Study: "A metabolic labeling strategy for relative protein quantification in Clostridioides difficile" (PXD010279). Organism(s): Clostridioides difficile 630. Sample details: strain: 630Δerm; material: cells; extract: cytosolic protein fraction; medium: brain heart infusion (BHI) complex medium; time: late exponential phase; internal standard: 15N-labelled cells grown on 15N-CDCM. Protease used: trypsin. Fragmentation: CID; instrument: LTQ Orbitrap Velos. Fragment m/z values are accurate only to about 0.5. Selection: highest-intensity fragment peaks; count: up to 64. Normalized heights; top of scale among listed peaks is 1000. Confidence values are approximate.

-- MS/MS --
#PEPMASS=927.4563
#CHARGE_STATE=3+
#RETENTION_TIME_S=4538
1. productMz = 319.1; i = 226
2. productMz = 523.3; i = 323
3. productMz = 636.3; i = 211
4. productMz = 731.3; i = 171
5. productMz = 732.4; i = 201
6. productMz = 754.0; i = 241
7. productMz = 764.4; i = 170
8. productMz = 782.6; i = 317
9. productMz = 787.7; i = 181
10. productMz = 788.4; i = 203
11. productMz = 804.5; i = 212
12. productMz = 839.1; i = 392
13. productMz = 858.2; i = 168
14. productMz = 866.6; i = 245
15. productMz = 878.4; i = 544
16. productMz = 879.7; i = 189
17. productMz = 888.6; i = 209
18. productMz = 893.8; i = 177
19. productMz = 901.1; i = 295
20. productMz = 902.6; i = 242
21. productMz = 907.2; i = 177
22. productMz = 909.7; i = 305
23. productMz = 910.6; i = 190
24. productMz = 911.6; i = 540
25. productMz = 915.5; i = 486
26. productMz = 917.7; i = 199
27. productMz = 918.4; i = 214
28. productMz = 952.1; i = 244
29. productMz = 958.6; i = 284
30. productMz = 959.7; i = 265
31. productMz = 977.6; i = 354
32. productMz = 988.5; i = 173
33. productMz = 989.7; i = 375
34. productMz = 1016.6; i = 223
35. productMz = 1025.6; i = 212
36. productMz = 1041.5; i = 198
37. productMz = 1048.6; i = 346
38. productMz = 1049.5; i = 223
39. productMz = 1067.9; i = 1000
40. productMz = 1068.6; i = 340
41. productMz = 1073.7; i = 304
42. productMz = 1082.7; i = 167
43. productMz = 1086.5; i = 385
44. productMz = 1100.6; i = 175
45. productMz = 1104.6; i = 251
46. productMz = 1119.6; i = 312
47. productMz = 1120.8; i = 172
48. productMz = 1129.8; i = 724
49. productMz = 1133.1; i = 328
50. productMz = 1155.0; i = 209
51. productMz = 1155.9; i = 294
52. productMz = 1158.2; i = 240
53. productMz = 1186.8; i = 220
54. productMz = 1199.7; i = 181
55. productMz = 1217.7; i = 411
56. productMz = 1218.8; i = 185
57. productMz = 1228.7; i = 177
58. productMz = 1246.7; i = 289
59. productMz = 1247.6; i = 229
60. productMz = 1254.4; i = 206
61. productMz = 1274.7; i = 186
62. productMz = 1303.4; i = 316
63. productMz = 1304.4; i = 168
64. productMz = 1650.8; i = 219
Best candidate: AMAELTDATTVIGGGDSAAAVNQLGFGDK, fairly high
Modifications: none; Formula: C117H190N32O44S; Intensity explained: 50%; Bonds covered: 18 of 28; Protein: Phosphoglycerate kinase (pgk, Q181T8); Location: 343-371; Observed mass: 2779.347 Da; Stretches of unproven order: A1-A3, E4-L5, G14-A18, G27-K29
Ion assignments: 1129.8: b24^2+; 878.4: y8; 1217.7: b12; 839.1: y18^2+; 1086.5: b11-H2O; 989.7: y21^2+; 977.6: y9; 1048.6: y10; 1133.1: y24^2+; 523.3: y5; 782.6: y17^2+; 1119.6: y11; 1246.7: a13; 1104.6: b11; 952.1: b21^2+; 902.6: b20^2+; 754.0: y16^2+; 1158.2: b25^2+; 319.1: y3; 1049.5: y10 13C; 636.3: y6; 888.6: y19^2+; 1254.4: y26^2+; 732.4: b7; 879.7: y19-H2O^2+; 1274.7: b13; 1218.8: b12 13C; 1199.7: b12-H2O; 764.4: y7; 858.2: b19-H2O^2+; 1082.7: y23^2+